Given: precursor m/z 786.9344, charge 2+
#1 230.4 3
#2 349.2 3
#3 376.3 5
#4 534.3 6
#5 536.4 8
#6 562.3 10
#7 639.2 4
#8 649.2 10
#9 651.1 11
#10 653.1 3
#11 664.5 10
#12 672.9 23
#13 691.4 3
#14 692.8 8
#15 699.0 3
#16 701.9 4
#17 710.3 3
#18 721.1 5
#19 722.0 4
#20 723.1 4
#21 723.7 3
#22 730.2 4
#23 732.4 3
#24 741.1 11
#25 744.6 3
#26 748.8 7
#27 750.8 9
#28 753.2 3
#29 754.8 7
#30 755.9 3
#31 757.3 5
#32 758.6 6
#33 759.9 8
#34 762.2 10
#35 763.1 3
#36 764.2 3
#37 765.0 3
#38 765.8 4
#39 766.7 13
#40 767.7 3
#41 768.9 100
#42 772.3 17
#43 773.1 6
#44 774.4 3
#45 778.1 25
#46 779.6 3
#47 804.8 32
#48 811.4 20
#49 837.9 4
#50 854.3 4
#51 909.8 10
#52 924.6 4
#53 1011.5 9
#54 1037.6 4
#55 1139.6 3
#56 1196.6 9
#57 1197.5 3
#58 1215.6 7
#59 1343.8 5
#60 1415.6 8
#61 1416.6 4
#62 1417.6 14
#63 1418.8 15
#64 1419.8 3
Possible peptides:
1. (tmt)-FGQSLFQC(cam)K(tmt) - 0.99
Chemical formula: C66[13C]8H115N15[15N]2O18S; Monoisotopic mass: 1571.8536 Da; Error: +0.4 ppm; Matched intensity: 25%; Bonds covered: 8 of 8; Residues the ladder does not order: none
Labelled peaks:
a1: 349.2
y1: 376.3
a3: 534.3
y2: 536.4
b3: 562.3
b4: 649.2
y3: 664.5
b5-H2O: 744.6
b5: 762.2
b5 iso1: 763.1
prec-H2O 2+: 778.1
y4: 811.4
y5: 924.6
y6: 1011.5
b7: 1037.6
y7: 1139.6
y8: 1196.6

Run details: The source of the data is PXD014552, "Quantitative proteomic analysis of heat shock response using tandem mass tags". The sample was obtained from Saccharomyces cerevisiae. Conditions of this sample: run type: fraction series; method: TMT 2-plex, multinotch SPS-MS3, Orbitrap Fusion; fraction: super-fraction 6. The fragment scans are low resolution (about ±0.5 m/z).